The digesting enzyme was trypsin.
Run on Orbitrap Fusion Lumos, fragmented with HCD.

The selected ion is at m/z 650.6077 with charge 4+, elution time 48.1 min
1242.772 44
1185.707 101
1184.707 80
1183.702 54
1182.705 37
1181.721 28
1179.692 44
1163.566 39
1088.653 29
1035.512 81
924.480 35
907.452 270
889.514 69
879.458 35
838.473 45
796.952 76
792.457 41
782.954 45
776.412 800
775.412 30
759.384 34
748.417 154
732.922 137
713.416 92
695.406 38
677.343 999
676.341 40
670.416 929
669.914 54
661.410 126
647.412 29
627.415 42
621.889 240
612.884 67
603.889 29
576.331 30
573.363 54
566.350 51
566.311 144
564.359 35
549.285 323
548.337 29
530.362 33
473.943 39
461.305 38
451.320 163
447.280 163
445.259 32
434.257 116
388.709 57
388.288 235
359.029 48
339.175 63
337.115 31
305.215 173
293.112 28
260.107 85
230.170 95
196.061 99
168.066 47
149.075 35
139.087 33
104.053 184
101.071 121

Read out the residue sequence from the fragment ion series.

Since the precursor at m/z 650.6077 has charge 4+, its neutral mass is 2598.402 Da.

Stepping through the y ions from the C-terminus, beginning from water plus a proton (19.018):
y1 451.320: +432.302 = K(+304.21)
y2 566.350: +115.030 = D
y3 713.416: +147.066 = F
y5 1242.772: +529.356 = possibly K(+304.21) + P
MH+ minus the last y ion: 1356.64 = a gap that this step does not resolve

b series read N-terminus first; origin at a proton (1.007):
b1 434.257: +433.250 = E with the terminal +304.21
b2 549.285: +115.028 = D
b3 677.343: +128.058 = Q
b4 776.412: +99.069 = V
b5 907.452: +131.040 = M
b6 1035.512: +128.060 = Q
b7 1163.566: +128.054 = Q

Between the cleavages of b 1163.566 and y 1242.772, by the precursor mass: 194.08 = possibly G + H

The steps fix [TMTpro]-EDQVMQQ[194.08 Da][529.356 Da]FDK[TMTpro], where a mass stands for residues that they leave open.

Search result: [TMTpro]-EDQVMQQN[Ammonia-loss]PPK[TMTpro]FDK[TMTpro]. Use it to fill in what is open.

194.08 Da is N[Ammonia-loss]P, whose residues add up to 194.069.
529.356 Da is PK[TMTpro], whose residues add up to 529.355.
Peptide mass: 2598.393 Da (calculated).

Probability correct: 85%
Explained peaks: 451.320 is y1+, 566.350 is y2+, 713.416 is y3+, 573.363 is y4++, 1242.772 is y5+, 621.889 is y5++, 670.416 is y6++, 447.280 is y6+++, 782.954 is y8++, 434.257 is b1+, 549.285 is b2+, 677.343 is b3+, 776.412 is b4+, 907.452 is b5+, 1035.512 is b6+, 1163.566 is b7+, 548.337 is y2-H2O+, 695.406 is y3-H2O+, 564.359 is y4-H2O++, 612.884 is y5-H2O++, 661.410 is y6-H2O++, 838.473 is y9-NH3++, 759.384 is b4-NH3+, 748.417 is a4+, 879.458 is a5+, 260.107 is int MQ, 530.362 is int PK[TMTpro], 627.415 is int PPK[TMTpro], 792.457 is int PK[TMTpro]FD, 889.514 is int PPK[TMTpro]FD, 101.071 is immonium Q, 104.053 is immonium M, 305.215 is tag ion